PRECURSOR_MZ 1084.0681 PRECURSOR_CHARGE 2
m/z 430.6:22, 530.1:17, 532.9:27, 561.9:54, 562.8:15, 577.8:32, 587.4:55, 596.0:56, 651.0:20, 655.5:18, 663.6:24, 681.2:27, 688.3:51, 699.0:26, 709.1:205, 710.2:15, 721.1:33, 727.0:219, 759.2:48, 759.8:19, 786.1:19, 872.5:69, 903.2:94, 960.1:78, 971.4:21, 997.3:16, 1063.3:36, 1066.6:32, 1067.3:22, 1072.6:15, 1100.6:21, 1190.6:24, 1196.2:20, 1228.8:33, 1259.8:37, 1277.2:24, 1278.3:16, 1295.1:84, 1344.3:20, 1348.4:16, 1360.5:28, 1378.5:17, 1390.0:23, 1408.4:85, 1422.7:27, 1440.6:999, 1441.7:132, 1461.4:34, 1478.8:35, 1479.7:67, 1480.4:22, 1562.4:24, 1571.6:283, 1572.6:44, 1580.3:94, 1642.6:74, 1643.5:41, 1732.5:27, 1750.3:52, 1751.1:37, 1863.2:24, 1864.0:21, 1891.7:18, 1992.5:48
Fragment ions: 530.1 y4; 587.4 y5 +G; 688.3 y6 +T; 759.2 y7 +A; 872.5 y8 +L; 971.4 y9 +V; 1100.6 y10 +E; 1440.6 y13 +PDQ; 1571.6 y14 +M; 1642.6 y15 +A; 903.2 y16++ +Y; 596.0 b5; 727.0 b6 +M; 1067.3 b9 +PDQ; 1196.2 b10 +E; 1295.1 b11 +V; 1408.4 b12 +L; 1479.7 b13 +A; 1580.3 b14 +T; 1422.7 y13-H2O; 709.1 b6-H2O; 1277.2 b11-H2O; 1461.4 b13-H2O; 1732.5 b16-H2O; 699.0 a6; 710.2 b6-H2O iso1; 1441.7 y13 iso1; 1572.6 y14 iso1; 1643.5 y15 iso1
ID: FTLYAMPDQEVLATGIIER (99%)
Mods: none; Elemental formula: C98H155N23O30S; Theoretical neutral mass: 2166.1031 Da; Matched intensity: 75%; Bonds covered: 11 of 18; Protein match: Acetate kinase (ackA, A0A2T5IR71); Protein positions: 16-34; Taxon: Trichococcus patagoniensis; Residues whose order the peaks leave open: F1-L3, P7-Q9, I16-R19

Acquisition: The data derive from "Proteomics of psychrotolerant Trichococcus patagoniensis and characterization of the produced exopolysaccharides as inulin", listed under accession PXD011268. The sample comes from Trichococcus patagoniensis. The sample: strain: DSM 18806T; material: cells; treatment: growth at 30 °C; extract: French press lysate, in-gel tryptic digest; fraction: gel slice b. Enzyme used for proteolysis: trypsin. Which instrument and fragmentation? LTQ Orbitrap and CID. MS2 resolution: low (0.5 m/z tolerance).